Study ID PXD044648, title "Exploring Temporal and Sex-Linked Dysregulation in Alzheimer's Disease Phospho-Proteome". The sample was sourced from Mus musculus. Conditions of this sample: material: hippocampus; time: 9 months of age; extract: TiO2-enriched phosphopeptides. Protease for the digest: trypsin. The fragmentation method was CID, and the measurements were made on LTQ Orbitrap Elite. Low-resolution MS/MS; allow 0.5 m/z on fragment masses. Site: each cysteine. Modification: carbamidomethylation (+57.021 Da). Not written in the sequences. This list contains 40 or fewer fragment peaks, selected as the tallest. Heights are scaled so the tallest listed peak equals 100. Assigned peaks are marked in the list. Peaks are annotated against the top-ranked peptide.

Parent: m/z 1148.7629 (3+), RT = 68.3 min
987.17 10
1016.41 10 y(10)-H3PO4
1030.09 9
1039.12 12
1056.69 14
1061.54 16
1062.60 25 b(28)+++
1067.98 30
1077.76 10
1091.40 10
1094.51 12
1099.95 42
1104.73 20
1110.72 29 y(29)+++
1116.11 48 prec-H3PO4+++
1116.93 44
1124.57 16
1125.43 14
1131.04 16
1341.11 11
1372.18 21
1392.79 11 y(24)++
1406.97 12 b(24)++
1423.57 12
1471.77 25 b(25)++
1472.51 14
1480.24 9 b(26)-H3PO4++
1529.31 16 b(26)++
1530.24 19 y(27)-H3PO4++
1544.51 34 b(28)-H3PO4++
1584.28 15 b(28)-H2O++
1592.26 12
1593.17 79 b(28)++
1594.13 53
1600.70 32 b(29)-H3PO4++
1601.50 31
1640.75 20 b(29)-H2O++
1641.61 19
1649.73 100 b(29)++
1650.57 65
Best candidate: DDGDEEGLLTHS(ph)EEELEHSQDT(ph)DAEDGALQ
Confidence: 20%
Other contenders: DDGDEEGLLT(ph)HSEEELEHSQDT(ph)DAEDGALQ (15%); DDGDEEGLLTHSEEELEHS(ph)QDT(ph)DAEDGALQ (15%); DDGDEEGLLTHS(ph)EEELEHS(ph)QDTDAEDGALQ (15%)
Neutral mass: 3443.267 Da